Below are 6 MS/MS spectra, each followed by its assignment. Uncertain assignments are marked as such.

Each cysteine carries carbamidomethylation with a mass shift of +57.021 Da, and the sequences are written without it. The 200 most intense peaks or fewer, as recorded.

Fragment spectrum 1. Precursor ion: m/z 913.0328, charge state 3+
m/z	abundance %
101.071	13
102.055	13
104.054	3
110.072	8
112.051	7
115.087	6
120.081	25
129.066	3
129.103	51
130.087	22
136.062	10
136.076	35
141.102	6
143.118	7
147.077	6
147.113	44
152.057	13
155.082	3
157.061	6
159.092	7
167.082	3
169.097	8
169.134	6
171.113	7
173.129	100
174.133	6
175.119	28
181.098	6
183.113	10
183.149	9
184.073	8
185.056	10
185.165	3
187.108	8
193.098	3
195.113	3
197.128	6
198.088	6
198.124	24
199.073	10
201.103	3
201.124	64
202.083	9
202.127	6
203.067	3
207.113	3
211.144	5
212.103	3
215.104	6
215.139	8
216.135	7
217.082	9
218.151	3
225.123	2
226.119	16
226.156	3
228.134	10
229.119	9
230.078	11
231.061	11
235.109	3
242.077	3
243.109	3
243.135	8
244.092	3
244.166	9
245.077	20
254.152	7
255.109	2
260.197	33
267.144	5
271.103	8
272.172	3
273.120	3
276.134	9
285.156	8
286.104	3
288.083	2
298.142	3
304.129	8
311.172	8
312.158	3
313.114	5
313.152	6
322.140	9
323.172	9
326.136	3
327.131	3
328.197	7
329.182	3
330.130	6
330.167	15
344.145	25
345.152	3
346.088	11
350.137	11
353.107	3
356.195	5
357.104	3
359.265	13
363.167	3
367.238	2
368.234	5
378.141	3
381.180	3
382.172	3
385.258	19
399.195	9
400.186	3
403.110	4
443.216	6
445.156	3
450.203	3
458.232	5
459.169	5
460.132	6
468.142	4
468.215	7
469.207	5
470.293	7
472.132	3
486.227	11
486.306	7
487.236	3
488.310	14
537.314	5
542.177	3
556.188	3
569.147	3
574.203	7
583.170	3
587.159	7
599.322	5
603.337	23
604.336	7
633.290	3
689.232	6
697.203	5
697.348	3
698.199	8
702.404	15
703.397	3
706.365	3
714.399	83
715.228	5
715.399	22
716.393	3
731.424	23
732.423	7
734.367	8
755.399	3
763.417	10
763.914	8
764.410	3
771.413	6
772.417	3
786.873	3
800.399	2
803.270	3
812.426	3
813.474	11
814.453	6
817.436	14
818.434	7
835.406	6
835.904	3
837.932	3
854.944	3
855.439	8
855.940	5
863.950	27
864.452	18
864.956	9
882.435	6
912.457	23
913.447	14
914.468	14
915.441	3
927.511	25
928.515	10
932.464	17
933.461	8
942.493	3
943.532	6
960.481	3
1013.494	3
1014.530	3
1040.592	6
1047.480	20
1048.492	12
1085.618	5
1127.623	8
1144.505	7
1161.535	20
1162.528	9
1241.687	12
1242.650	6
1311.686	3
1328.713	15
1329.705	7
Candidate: SLESS[Phospho]FQSDGDDDLNDDDVDEVIK
Est. probability: 0.40
Close rivals: SLESSFQS[Phospho]DGDDDLNDDDVDEVIK 0.35; SLES[Phospho]SFQSDGDDDLNDDDVDEVIK 0.25
From protein: DNA 3'-5' helicase (NCU06438, Q7RYX9)
Protein's organism: Neurospora crassa
Identified fragments (first sequence): 101.07 is immonium Q, 102.06 is immonium E, 120.08 is immonium F, 129.10 is y1-H2O, 130.09 is y1-NH3, 147.11 is y1, 173.13 is a2, 174.13 is a2 isotope, 183.11 is b2-H2O, 201.12 is b2, 202.13 is b2 isotope, 260.20 is y2, 288.08 is internal DGD, 312.16 is b3-H2O, 330.13 is internal DDV, 330.17 is b3, 344.15 is internal DDL, 345.15 is internal DDL isotope, 346.09 is internal DDD, 359.27 is y3, 363.17 is internal FQS, 399.20 is b4-H2O, 403.11 is internal DGDD, 443.22 is internal VDEV, 445.16 is internal DDDV, 460.13 is internal NDDD, 470.29 is y4-H2O, 486.23 is b5-H3PO4, 488.31 is y4, 603.34 is y5, 604.34 is y5 isotope, 633.29 is b6-H3PO4, 702.40 is y6, 800.40 is y7-NH3, 817.44 is y7, 818.43 is y7 isotope, 915.44 is y8-NH3, 932.46 is y8, 933.46 is y8 isotope, 1047.48 is y9, 1048.49 is y9 isotope, 1144.51 is y10-NH3, 1161.54 is y10

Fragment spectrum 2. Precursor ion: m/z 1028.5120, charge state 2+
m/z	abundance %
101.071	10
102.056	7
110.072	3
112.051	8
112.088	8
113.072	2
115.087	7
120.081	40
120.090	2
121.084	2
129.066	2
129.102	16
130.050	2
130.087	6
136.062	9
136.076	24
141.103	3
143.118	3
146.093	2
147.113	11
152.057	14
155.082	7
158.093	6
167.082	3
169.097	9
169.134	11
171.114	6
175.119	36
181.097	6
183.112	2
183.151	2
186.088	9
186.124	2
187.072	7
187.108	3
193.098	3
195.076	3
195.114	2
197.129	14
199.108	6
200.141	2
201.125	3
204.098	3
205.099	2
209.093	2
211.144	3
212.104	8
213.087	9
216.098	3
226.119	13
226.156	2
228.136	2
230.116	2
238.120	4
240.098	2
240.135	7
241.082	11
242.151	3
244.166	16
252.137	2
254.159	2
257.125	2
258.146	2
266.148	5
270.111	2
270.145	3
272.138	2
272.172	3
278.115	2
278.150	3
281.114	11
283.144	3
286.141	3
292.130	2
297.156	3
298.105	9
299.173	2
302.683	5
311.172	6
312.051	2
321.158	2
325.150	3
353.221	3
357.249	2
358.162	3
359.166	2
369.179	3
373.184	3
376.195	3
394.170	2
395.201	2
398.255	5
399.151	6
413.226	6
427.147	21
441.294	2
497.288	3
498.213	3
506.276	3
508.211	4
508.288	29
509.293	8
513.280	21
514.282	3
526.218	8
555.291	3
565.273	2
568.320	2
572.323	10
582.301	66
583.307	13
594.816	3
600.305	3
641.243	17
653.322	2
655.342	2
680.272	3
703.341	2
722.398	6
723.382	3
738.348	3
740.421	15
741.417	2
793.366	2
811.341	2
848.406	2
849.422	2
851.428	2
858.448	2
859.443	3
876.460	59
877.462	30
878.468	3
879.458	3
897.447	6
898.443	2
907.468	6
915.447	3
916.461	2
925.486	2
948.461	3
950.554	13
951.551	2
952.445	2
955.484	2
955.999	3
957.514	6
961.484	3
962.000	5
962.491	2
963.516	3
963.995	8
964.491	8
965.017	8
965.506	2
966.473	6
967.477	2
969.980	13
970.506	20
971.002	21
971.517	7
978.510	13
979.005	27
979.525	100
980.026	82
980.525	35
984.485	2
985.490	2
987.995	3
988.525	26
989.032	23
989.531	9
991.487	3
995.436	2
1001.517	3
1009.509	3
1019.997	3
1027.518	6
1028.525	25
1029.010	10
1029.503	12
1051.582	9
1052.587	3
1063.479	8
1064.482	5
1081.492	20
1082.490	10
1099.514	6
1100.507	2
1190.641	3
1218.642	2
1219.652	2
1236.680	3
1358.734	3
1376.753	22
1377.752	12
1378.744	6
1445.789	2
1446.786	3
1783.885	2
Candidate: GIARDS[Phospho]PVETPIPAPVSNR
Est. probability: 0.99
Close rivals: none
Theoretical neutral mass: 2055.0150 Da
Share of listed intensity explained: 35%
Bonds covered: 11 of 18
From protein: Defective in methylation-7 protein (dim-7, Q1K7K7)
Protein's organism: Neurospora crassa
Identified fragments: 102.06 is immonium E, 112.09 is immonium R-NH3, 143.12 is a2, 158.09 is y1-NH3, 171.11 is b2, 175.12 is y1, 242.15 is b3, 272.14 is y2-NH3, 376.20 is y3, 398.26 is b4, 513.28 is b5, 514.28 is b5 isotope, 555.29 is y5-NH3, 572.32 is y5, 582.30 is b6-H3PO4, 583.31 is b6-H3PO4 isotope, 680.27 is b6, 722.40 is y7-H2O, 723.38 is y7-NH3, 740.42 is y7, 907.47 is b9-H3PO4, 950.55 is y9, 951.55 is y9 isotope, 979.53 is prec-H3PO4++, 980.03 is prec-H3PO4++ isotope, 980.53 is prec-H3PO4++ 2nd isotope, 991.49 is y18-NH3++, 1020.00 is prec-NH3++, 1028.53 is prec++, 1051.58 is y10, 1052.59 is y10 isotope, 1218.64 is b12-H3PO4, 1219.65 is b12-H3PO4 isotope, 1358.73 is y13-H2O, 1376.75 is y13, 1377.75 is y13 isotope, 1378.74 is y13 2nd isotope, 1445.79 is y14-H3PO4, 1446.79 is y14-H3PO4 isotope

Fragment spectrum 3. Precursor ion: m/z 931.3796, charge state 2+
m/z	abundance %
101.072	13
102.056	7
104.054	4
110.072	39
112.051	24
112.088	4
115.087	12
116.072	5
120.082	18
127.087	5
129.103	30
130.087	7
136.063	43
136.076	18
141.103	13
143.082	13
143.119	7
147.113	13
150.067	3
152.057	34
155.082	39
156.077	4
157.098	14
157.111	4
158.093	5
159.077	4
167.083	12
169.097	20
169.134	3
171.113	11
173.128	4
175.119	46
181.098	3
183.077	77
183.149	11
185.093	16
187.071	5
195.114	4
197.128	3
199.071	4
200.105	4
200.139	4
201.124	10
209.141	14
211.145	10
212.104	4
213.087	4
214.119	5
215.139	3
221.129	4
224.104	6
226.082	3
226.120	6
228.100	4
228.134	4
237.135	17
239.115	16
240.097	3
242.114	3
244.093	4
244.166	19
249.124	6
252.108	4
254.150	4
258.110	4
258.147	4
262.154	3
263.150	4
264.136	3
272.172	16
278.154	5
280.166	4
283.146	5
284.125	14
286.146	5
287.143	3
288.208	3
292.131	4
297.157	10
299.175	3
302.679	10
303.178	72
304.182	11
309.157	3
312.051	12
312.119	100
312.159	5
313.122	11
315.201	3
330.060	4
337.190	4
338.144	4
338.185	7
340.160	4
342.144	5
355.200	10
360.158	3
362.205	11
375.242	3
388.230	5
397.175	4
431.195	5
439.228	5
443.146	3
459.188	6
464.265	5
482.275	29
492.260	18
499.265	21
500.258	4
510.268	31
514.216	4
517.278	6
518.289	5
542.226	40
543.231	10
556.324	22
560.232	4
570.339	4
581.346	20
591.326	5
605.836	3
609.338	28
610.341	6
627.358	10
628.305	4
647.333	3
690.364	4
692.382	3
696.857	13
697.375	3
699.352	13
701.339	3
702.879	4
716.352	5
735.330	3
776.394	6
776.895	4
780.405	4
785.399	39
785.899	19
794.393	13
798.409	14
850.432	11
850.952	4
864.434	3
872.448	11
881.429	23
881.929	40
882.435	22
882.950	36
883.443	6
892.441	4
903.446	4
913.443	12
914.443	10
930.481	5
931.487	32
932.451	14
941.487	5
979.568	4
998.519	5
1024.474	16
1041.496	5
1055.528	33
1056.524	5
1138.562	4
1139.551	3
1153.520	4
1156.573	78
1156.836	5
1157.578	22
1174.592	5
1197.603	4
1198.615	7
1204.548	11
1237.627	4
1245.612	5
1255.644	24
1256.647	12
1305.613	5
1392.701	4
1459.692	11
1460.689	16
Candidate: [Acetyl]-S[Phospho]AEFTYQDVAEHNTK
Est. probability: 0.90
Close rivals: none
Theoretical neutral mass: 1860.7567 Da
Share of listed intensity explained: 22%
Bonds covered: 10 of 14
From protein: Probable cytochrome b5 (B23L21.190, Q9P5L0)
Protein's organism: Neurospora crassa
Identified fragments: 101.07 is immonium Q, 102.06 is immonium E, 110.07 is immonium H, 120.08 is immonium F, 129.10 is y1-H2O, 130.09 is y1-NH3, 136.08 is immonium Y, 147.11 is y1, 183.08 is b2-H3PO4, 312.12 is b3-H3PO4, 313.12 is b3-H3PO4 isotope, 362.21 is y3, 459.19 is b4-H3PO4, 499.27 is y4, 560.23 is b5-H3PO4, 628.31 is y5, 699.35 is y6, 780.41 is y7-H2O, 798.41 is y7, 913.44 is y8, 914.44 is y8 isotope, 1024.47 is y9-NH3, 1041.50 is y9, 1204.55 is y10, 1305.61 is y11

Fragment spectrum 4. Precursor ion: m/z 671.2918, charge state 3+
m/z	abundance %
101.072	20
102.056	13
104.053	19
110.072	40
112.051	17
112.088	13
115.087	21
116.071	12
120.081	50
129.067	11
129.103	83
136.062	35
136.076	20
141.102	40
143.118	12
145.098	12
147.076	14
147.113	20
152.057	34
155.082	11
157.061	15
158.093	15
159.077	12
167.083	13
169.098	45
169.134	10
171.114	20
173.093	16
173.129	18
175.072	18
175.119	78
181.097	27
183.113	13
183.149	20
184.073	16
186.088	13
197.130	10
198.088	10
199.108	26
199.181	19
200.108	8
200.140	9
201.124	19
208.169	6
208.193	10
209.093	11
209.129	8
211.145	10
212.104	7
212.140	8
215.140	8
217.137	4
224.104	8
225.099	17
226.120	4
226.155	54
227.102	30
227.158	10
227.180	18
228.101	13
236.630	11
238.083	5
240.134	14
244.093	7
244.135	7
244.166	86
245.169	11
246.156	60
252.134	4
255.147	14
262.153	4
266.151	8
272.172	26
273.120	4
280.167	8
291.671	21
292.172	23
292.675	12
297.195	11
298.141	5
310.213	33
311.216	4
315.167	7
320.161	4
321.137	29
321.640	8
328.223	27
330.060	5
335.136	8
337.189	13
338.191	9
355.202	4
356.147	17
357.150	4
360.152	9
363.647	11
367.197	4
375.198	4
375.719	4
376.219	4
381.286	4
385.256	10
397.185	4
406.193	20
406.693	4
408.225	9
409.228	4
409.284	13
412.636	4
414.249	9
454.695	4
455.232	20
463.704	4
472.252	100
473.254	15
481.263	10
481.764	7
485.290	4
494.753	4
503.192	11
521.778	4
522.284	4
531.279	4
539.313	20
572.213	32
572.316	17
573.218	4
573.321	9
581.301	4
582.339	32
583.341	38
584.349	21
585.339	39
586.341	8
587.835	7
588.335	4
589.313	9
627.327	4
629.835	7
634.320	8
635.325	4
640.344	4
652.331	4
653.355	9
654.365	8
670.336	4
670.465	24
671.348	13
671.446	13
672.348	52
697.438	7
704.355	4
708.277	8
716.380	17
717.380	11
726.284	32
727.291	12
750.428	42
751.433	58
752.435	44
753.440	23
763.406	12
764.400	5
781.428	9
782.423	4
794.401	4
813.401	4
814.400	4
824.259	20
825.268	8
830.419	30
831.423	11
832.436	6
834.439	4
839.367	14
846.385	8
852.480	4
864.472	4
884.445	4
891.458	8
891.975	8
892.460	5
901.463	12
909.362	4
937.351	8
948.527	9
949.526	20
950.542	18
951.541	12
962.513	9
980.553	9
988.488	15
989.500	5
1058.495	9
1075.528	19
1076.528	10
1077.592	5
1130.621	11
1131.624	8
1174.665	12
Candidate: HSYDS[Phospho]PGISSANMLPEAR
Est. probability: 0.99
Close rivals: none
Theoretical neutral mass: 2010.8507 Da
Share of listed intensity explained: 27%
Bonds covered: 13 of 17
From protein: USP domain-containing protein (NCU00320, U9W8J1)
Protein's organism: Neurospora crassa
Identified fragments: 102.06 is immonium E, 104.05 is immonium M, 110.07 is immonium H, 112.09 is immonium R-NH3, 136.08 is immonium Y, 158.09 is y1-NH3, 175.12 is y1, 225.10 is b2, 236.63 is y4++, 246.16 is y2, 273.12 is internal SAN, 298.14 is internal PEA, 335.14 is b6-H3PO4++, 360.15 is internal SSAN, 363.65 is b7-H3PO4++, 375.20 is y3, 412.64 is b7++, 455.23 is y4-NH3, 463.70 is b9-H3PO4++, 472.25 is y4, 473.25 is y4 isotope, 494.75 is y9++, 503.19 is b4, 572.21 is b5-H3PO4, 573.22 is b5-H3PO4 isotope, 585.34 is y5, 586.34 is y5 isotope, 716.38 is y6, 717.38 is y6 isotope, 726.28 is b7-H3PO4, 727.29 is b7-H3PO4 isotope, 813.40 is y7-NH3, 824.26 is b7, 825.27 is b7 isotope, 830.42 is y7, 831.42 is y7 isotope, 839.37 is b8-H3PO4, 884.45 is y8-NH3, 901.46 is y8, 937.35 is b8, 988.49 is y9, 989.50 is y9 isotope, 1058.50 is y10-NH3, 1075.53 is y10, 1076.53 is y10 isotope

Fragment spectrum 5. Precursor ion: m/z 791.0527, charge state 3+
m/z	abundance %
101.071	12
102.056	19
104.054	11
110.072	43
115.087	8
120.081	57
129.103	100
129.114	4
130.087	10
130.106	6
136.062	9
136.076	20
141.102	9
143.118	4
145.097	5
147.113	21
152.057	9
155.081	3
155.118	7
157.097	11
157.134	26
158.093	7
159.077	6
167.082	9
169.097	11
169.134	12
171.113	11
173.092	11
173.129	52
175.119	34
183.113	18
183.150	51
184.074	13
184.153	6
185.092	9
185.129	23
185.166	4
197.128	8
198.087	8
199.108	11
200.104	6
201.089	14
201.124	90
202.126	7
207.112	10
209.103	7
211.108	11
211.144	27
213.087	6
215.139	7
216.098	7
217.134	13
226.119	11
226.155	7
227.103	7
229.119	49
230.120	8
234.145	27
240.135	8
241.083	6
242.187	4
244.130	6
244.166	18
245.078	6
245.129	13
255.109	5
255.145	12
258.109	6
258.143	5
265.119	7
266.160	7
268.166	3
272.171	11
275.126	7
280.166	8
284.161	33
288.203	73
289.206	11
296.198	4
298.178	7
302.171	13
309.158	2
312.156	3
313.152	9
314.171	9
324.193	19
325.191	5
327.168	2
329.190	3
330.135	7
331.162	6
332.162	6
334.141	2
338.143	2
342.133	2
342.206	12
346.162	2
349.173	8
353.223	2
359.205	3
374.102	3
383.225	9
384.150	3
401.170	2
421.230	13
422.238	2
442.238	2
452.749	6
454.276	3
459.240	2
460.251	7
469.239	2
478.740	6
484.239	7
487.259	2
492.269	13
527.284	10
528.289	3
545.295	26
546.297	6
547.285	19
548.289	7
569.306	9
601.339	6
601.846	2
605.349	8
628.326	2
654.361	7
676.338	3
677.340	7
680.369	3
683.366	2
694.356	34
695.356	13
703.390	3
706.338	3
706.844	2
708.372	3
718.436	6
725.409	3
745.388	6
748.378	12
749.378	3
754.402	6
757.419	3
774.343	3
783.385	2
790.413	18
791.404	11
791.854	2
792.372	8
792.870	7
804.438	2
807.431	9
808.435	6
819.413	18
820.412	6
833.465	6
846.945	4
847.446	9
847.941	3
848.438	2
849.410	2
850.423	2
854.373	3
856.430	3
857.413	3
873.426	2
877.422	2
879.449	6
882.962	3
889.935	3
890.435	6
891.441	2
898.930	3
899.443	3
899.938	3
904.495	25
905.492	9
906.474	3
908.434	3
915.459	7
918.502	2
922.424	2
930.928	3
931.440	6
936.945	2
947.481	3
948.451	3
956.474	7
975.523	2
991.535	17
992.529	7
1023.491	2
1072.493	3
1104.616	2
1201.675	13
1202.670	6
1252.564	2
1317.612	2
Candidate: SLTVGSQEGSGS[Phospho]PISADILAHHK
Est. probability: 0.75
Close rivals: SLTVGSQEGS[Phospho]GSPISADILAHHK 0.15; something else 0.10
From protein: non-specific serine/threonine protein kinase (stk-12, Q7S2I4)
Protein's organism: Neurospora crassa
Identified fragments (first sequence): 101.07 is immonium Q, 102.06 is immonium E, 110.07 is immonium H, 129.10 is y1-H2O, 130.09 is y1-NH3, 130.11 is y1-H2O isotope, 147.11 is y1, 173.13 is a2, 183.11 is b2-H2O, 201.12 is b2, 202.13 is b2 isotope, 226.12 is internal VGS-H2O, 240.14 is internal TVG-H2O, 244.13 is internal VGS, 258.14 is internal TVG, 266.16 is y2-H2O, 280.17 is internal PIS-H2O, 284.16 is b3-H2O, 298.18 is internal PIS, 302.17 is b3, 342.21 is internal DIL, 346.16 is internal AHH, 421.23 is y3, 484.24 is internal PISAD, 492.27 is y4, 527.28 is b6-H2O, 528.29 is b6-H2O isotope, 545.30 is b6, 546.30 is b6 isotope, 601.34 is y11++, 601.85 is y11++ isotope, 605.35 is y5, 718.44 is y6, 833.47 is y7, 904.50 is y8, 905.49 is y8 isotope, 991.54 is y9, 1072.49 is b12-H3PO4, 1104.62 is y10, 1201.68 is y11, 1202.67 is y11 isotope

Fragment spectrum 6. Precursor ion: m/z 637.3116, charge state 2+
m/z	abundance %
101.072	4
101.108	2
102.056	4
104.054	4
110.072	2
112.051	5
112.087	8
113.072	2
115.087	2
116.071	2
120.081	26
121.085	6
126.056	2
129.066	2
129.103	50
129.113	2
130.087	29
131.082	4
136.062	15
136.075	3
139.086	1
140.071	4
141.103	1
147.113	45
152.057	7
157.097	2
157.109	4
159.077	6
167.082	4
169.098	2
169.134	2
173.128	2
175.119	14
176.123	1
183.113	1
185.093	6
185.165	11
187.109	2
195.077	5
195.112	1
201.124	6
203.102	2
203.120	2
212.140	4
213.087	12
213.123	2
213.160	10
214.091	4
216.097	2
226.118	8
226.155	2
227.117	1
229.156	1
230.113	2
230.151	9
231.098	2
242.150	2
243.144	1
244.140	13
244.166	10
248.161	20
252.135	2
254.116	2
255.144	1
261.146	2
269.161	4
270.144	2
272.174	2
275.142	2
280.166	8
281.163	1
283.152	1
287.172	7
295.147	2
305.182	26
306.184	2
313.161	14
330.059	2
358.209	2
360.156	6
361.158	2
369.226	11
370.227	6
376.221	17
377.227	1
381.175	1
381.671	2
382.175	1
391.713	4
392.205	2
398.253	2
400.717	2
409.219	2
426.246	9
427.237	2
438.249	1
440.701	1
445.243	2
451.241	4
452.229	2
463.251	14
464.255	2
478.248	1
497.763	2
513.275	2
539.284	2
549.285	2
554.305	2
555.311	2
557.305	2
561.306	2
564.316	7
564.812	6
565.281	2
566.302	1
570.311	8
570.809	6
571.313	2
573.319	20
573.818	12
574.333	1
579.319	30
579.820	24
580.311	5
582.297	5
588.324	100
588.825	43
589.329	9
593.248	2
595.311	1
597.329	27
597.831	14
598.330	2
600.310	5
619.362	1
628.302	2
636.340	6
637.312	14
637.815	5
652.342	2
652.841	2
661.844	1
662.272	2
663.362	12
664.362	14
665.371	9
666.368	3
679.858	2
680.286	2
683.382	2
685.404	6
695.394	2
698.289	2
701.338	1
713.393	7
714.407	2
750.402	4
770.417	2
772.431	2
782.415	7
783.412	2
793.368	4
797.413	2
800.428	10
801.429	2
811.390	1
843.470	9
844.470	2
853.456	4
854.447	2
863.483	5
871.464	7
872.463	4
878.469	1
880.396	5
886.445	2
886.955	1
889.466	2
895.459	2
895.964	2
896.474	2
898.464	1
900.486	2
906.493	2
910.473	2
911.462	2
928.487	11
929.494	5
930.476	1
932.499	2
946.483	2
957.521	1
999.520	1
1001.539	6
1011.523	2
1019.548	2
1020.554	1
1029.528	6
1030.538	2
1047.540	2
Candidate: RSS[Phospho]LSSLSAGTK
Est. probability: 0.95
Close rivals: none
Theoretical neutral mass: 1272.6075 Da
Share of listed intensity explained: 49%
Bonds covered: 10 of 11
From protein: non-specific serine/threonine protein kinase (stk-38, Q7SBC1)
Protein's organism: Neurospora crassa
Identified fragments: 101.07 is internal AG-CO, 101.11 is immonium K, 112.09 is immonium R-NH3, 129.07 is internal AG, 129.10 is y1-H2O, 129.11 is a1, 130.09 is y1-NH3, 131.08 is internal SA-CO, 147.11 is y1, 159.08 is internal SA, 173.13 is internal LS-CO, 183.11 is internal LS-H2O, 201.12 is internal LS, 216.10 is internal SAG, 227.12 is b2-NH3, 230.11 is internal AGT, 230.15 is y2-H2O, 244.14 is b2, 248.16 is y2, 287.17 is y3-H2O, 305.18 is y3, 306.18 is y3 isotope, 313.16 is b3-H3PO4, 358.21 is y4-H2O, 376.22 is y4, 377.23 is y4 isotope, 400.72 is b8-H3PO4++, 426.25 is b4-H3PO4, 440.70 is b8-H2O++, 445.24 is y5-H2O, 463.25 is y5, 464.26 is y5 isotope, 513.28 is b5-H3PO4, 588.32 is prec-H3PO4++, 588.83 is prec-H3PO4++ isotope, 589.33 is prec-H3PO4++ 2nd isotope, 593.25 is b5-H2O, 600.31 is b6-H3PO4, 628.30 is prec-H2O++, 637.31 is prec++, 637.82 is prec++ isotope, 663.36 is y7, 698.29 is b6, 713.39 is b7-H3PO4, 750.40 is y8, 793.37 is b7-H2O, 800.43 is b8-H3PO4, 801.43 is b8-H3PO4 isotope, 863.48 is y9, 871.46 is b9-H3PO4, 872.46 is b9-H3PO4 isotope, 880.40 is b8-H2O, 928.49 is b10-H3PO4, 929.49 is b10-H3PO4 isotope, 932.50 is y10-H3PO4, 1019.55 is y11-H3PO4, 1020.55 is y11-H3PO4 isotope, 1029.53 is b11-H3PO4, 1030.54 is b11-H3PO4 isotope

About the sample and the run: Species sampled: Neurospora crassa. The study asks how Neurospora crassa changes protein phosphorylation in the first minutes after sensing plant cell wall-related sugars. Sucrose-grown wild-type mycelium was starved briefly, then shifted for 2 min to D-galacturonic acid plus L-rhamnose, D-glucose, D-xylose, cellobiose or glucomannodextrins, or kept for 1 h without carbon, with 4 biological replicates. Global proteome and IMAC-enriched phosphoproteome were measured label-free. Digestion of the proteins employed trypsin. Measured on Q Exactive.